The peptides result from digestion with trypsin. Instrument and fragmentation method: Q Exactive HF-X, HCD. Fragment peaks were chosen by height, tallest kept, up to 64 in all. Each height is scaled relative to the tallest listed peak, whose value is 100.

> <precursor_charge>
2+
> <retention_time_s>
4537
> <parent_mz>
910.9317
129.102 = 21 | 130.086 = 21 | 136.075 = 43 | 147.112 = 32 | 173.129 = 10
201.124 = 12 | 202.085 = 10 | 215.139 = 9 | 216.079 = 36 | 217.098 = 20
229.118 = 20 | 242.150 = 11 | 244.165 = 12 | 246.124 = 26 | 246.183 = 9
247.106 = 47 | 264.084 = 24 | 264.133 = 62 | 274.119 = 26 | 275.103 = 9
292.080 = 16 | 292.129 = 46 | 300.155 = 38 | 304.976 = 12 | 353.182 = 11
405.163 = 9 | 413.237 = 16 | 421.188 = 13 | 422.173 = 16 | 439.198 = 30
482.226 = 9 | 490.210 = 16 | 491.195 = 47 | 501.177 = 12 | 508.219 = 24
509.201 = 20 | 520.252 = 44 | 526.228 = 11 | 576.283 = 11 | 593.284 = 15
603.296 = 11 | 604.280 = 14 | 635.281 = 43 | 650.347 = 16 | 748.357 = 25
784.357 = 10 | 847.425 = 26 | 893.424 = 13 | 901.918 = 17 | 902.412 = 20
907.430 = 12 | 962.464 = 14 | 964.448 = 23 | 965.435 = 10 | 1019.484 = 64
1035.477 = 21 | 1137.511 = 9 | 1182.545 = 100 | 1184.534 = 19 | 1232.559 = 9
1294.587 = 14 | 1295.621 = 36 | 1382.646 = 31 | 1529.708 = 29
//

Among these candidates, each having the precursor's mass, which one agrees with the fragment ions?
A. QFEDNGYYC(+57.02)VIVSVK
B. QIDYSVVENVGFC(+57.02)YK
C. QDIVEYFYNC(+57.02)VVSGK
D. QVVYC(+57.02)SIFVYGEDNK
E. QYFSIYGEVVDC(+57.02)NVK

E, that is, QYFSIYGEVVDC(+57.02)NVK. Tally of matched b and y ions: 2 for A, 2 for B, 2 for C, 1 for D and 13 for E.

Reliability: 99%
Ions assigned: 147.112 y1, 246.183 y2, 520.252 y4, 635.281 y5, 962.464 y8, 1019.484 y9, 1182.545 y10, 1295.621 y11, 1382.646 y12, 1529.708 y13, 292.129 b2, 439.198 b3, 526.228 b4, 129.102 y1-H2O, 130.086 y1-NH3, 274.119 b2-H2O, 275.103 b2-NH3, 421.188 b3-H2O, 422.173 b3-NH3, 508.219 b4-H2O, 509.201 b4-NH3, 784.357 b6-H2O, 264.133 a2, 901.918 precursor-H2O²⁺, 902.412 precursor-NH3²⁺, 173.129 int. SI-CO, 201.124 int. SI, 229.118 int. EV, 136.075 Y immonium